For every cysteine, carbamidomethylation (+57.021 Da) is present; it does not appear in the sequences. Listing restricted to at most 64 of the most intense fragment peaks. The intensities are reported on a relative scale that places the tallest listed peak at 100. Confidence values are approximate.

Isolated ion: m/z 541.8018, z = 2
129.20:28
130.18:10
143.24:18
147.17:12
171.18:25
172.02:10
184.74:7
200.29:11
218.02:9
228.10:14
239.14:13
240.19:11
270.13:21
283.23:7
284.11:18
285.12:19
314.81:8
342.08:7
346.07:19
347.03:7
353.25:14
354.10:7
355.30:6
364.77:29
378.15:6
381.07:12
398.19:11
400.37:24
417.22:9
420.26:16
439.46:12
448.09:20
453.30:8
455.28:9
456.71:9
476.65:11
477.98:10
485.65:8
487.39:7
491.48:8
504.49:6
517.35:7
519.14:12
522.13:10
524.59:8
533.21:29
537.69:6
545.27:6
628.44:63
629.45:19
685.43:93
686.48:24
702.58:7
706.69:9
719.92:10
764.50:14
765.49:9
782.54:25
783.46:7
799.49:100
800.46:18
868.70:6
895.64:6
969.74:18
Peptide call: LGINGPNAGAAK
Chance of being right: 99%
Other candidates: none
Mods: none
Monoisotopic mass: 1081.5880 Da
From protein: Zinc metalloprotease (rseP, A0A1P8QV53)
Position in protein: 232-243
Precursor neutral mass: 1081.589 Da
Order not fixed by the main ion series: L1-G2, P6-N7, A8-A11
Labelled peaks: 147.17 (y1), 417.22 (y5), 628.44 (y7), 314.81 (y7(2+)), 685.43 (y8), 799.49 (y9), 171.18 (b2), 398.19 (b4), 455.28 (b5), 129.20 (y1-18), 895.64 (y10-17), 143.24 (a2), 400.37 (y9(2+) or y5-17), 629.45 (y7 iso1), 686.48 (y8 iso1), 800.46 (y9 iso1)

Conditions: The sample originates from Methylorubrum extorquens PA1. Experimental condition: strain: PA1; material: bacterial cells. Proteolytic enzyme: trypsin. Spectra were recorded on Orbitrap Fusion using HCD fragmentation. Expect fragment mass errors of up to 0.5 m/z.